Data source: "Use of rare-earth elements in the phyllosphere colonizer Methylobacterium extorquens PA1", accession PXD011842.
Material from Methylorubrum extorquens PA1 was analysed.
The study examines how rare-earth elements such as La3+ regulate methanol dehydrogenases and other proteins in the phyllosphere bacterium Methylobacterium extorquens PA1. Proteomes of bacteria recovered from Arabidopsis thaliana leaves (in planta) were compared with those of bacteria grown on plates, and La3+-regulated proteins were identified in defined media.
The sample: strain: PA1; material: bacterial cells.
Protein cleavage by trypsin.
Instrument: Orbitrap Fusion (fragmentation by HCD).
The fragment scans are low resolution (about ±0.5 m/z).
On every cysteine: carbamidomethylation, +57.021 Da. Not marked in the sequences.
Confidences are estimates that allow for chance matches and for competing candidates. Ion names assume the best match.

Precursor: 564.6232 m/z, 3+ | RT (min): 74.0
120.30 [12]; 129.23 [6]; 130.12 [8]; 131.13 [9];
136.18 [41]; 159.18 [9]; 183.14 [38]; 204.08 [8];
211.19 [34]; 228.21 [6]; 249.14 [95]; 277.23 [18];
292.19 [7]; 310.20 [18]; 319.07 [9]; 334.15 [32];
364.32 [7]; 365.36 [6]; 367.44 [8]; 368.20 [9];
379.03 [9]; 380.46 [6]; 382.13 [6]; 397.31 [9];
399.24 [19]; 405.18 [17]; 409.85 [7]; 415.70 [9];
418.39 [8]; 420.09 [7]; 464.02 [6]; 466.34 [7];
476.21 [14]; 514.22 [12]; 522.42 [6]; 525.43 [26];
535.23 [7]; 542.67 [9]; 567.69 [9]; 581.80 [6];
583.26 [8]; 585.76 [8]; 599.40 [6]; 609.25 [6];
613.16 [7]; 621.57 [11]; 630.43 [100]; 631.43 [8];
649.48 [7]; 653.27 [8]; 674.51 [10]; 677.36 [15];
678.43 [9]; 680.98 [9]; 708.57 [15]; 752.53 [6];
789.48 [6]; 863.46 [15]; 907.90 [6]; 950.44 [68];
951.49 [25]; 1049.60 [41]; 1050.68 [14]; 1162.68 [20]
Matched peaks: y3 +HSR = 399.24, y4 +D = 514.22, y5 +Y = 677.36, y6 +W = 863.46, y7 +S = 950.44, y7(2+) = 476.21, y8 +V = 1049.60, y8(2+) = 525.43, y9 +L = 1162.68, y9(2+) = 581.80, y10(2+) +P = 630.43, y12(2+) +GV = 708.57, b2 +LY = 277.23, b3 +G = 334.15, b8(2+) = 415.70, y10-H2O(2+) = 621.57, a2 = 249.14, Y immonium = 136.18, W immonium = 159.18, y7+i = 951.49, y8+i = 1050.68
Putative peptide: LYGVPLVSWYDHSR
Confidence: 99%
Modified residues: none | Share of listed intensity explained: 60%